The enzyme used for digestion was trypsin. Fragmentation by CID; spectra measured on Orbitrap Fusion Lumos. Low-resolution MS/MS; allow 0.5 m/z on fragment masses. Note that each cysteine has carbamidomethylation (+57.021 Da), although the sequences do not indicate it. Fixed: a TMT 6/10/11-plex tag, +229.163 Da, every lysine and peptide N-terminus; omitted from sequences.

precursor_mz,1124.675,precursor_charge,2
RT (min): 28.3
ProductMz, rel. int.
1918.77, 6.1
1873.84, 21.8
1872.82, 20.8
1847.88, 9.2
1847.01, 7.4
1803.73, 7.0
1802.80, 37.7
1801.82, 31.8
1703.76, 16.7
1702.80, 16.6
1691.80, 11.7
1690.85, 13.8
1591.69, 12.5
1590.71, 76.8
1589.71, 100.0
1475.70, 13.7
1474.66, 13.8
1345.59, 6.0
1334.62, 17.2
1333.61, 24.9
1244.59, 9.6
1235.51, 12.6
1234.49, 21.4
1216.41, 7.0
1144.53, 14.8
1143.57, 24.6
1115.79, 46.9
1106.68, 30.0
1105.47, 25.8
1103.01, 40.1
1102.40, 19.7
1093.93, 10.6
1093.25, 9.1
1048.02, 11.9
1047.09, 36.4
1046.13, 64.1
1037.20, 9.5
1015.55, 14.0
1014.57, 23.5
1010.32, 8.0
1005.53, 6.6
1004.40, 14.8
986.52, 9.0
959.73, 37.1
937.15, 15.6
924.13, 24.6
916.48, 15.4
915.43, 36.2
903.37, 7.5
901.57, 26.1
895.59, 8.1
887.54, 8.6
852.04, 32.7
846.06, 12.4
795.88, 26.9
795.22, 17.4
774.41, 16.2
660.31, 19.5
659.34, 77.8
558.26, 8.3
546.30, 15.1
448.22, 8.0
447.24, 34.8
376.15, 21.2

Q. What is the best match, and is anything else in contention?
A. TAGVKVETTEDLVAK
Probability correct: 0.99

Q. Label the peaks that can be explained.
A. y(1) = 376.15, y(2) = 447.24, y(3) = 546.30, y(4) = 659.34, y(5) = 774.41, y(6) = 903.37, y(7) = 1004.40, y(8) = 1105.47, y(9) = 1234.49, y(10) = 1333.61, y(11) = 1690.85, y(11)^2+ = 846.06, y(12)^2+ = 895.59, y(13) = 1847.01, y(13)^2+ = 924.13, y(14)^2+ = 959.73, b(4) = 558.26, b(5) = 915.43, b(6) = 1014.57, b(7) = 1143.57, b(8) = 1244.59, b(9) = 1345.59, b(10) = 1474.66, b(11) = 1589.71, b(12) = 1702.80, b(12)^2+ = 852.04, b(13) = 1801.82, b(13)^2+ = 901.57, b(14) = 1872.82, y(9)-H2O = 1216.41, a(5) = 887.54, a(6) = 986.52, precursor-H2O^2+ = 1115.79, y(2) M+1 = 448.22, y(4) M+1 = 660.31, b(5) M+1 = 916.48, y(7) M+1 = 1005.53, b(6) M+1 = 1015.55, b(7) M+1 = 1144.53, y(9) M+1 = 1235.51, y(10) M+1 = 1334.62, b(10) M+1 = 1475.70, b(11) M+1 = 1590.71, y(11) M+1 = 1691.80, b(12) M+1 = 1703.76, b(13) M+1 = 1802.80, y(13) M+1 = 1847.88, b(14) M+1 = 1873.84

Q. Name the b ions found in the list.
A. b4, b5, b6, b7, b8, b9, b10, b11, b12, b13 and b14.

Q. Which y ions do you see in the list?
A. y1, y2, y3, y4, y5, y6, y7, y8, y9, y10, y11, y12, y13 and y14.